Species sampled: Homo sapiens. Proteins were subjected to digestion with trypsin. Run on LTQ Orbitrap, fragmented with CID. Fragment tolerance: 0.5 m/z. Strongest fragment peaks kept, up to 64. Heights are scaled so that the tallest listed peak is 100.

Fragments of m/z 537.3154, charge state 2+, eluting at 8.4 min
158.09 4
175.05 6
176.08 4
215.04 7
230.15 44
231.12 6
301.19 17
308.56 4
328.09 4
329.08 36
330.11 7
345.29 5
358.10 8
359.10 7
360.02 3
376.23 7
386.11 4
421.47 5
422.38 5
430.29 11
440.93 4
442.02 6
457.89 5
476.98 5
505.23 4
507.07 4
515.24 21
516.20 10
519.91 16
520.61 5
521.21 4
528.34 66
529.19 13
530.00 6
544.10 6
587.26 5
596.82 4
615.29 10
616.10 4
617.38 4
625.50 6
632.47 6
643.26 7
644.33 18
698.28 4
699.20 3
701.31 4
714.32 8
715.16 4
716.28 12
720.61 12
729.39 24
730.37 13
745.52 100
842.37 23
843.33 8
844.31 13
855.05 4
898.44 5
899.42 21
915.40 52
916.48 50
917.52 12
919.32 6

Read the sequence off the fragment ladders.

Precursor: m/z 537.3154; charge: 2+; neutral mass: 1072.616 Da.

Stepping through the y ions from the C-terminus, beginning from water plus a proton (19.018):
y1 175.05: +156.03 = R
y3 345.29: +170.24 = a gap that could be A + V, or G + L/I
y? 587.26: +241.97 = a gap that could be E + L/I, or N + Q
y? 644.33: +57.07 = G
y? 745.52: +101.19 = T
From: last y ion; to: whole peptide (MH+); difference: 328.10 = V with the terminal +229.16

b ions read from the N-terminal end; the starting point is a proton (1.007):
b1 329.08: +328.07 = V with the terminal +229.16
b2 430.29: +101.21 = T
b? 615.29: +185.00 = a gap that could be A + N, or G + Q
b? 729.39: +114.10 = N
b? 842.37: +112.98 = L/I
b? 899.42: +57.05 = G
From: last b ion; to: whole peptide (MH+ - H2O); difference: 156.19 = R

From b 615.29, y 587.26 and the neutral mass: 127.92 = a gap that could be Q, or A + G

Reading, N- to C-terminus: [TMT6plex]-VTG[127.92]NLGR (unresolved stretches are given as masses). Leu and Ile weigh the same, so both are written L.

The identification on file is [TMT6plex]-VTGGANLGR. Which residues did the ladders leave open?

127.92 = GA (calculated 128.059)
The whole peptide comes to 1072.619 Da, against 1072.616 measured.

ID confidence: near certain
Marked peaks: 175.05 y1; 345.29 y3; 230.15 y4(2+); 587.26 y6; 644.33 y7; 745.52 y8; 329.08 b1; 430.29 b2; 615.29 b5; 729.39 b6; 842.37 b7; 899.42 b8; 158.09 y1-17; 215.04 y2-17; 301.19 a1; 528.34 p-18(2+); 616.10 b5 isotope; 730.37 b6 isotope; 843.33 b7 isotope